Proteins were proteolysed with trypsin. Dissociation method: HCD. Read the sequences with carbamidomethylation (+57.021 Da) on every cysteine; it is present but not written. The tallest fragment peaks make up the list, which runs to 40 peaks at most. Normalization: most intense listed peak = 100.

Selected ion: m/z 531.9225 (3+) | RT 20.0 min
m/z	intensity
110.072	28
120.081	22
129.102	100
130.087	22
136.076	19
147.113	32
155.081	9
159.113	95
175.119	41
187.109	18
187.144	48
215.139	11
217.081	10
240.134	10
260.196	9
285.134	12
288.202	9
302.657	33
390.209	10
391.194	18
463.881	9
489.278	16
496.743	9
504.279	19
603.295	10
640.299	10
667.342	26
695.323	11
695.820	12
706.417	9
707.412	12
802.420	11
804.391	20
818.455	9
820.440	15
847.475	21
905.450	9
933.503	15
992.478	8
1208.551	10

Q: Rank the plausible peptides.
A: SVQASESTHYLSER 0.99

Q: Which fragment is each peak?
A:
- 175.119: y1+
- 391.194: y3+
- 504.279: y4+
- 667.342: y5+
- 804.391: y6+
- 905.450: y7+
- 992.478: y8+
- 496.743: y8++
- 1208.551: y10+
- 640.299: y11++
- 187.109: b2+
- 695.323: y12-H2O++
- 695.820: y12-NH3++
- 159.113: a2+
- 217.081: int SE
- 110.072: Imm-H
- 136.076: Imm-Y

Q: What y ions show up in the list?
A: y1, y3, y4, y5, y6, y7, y8, y10 and y11.

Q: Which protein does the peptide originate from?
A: E3 UFM1 protein ligase 1 (EmuJ_000576600, A0A068Y7U4), residues 16 to 29.